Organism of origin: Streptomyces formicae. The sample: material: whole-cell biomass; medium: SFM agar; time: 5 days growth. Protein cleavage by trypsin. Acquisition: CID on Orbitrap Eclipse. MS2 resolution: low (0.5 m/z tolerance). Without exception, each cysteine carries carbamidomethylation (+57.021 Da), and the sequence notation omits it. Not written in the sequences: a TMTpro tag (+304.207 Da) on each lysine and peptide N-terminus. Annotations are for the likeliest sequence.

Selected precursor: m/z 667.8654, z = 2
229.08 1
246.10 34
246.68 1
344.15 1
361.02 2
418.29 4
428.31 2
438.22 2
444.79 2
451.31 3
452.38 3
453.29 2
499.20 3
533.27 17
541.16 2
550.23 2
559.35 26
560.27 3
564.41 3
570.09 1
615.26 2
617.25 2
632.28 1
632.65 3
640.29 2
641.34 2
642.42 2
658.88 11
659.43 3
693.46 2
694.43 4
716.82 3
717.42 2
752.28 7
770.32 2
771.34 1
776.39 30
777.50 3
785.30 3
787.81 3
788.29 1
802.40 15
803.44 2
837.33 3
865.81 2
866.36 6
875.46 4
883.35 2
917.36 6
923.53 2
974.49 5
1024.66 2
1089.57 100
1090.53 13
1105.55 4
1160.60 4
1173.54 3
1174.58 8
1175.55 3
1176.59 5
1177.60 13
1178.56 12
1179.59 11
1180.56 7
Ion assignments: 246.10 (y2+); 559.35 (y5+); 802.40 (y7+); 917.36 (y8+); 418.29 (b1+); 533.27 (b2+); 776.39 (b4+); 875.46 (b5+); 974.49 (b6+); 1089.57 (b7+); 1160.60 (b8+); 785.30 (y7-NH3+); 658.88 (parent-H2O++); 560.27 (y5+ iso1); 777.50 (b4+ iso1); 803.44 (y7+ iso1); 1090.53 (b7+ iso1)
ID: LDQDVVDAR [0.99]
Chemical formula: C50[13C]7H96N14[15N]2O20
Theoretical neutral mass: 1333.7162 Da
Cleavages seen: 7 of 8
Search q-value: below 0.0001
From protein: Ribosomal protein uS12 methylthiotransferase RimO (rimO, A0A291QH62)
Position in protein: 394-402
Observed mass: 1333.716 Da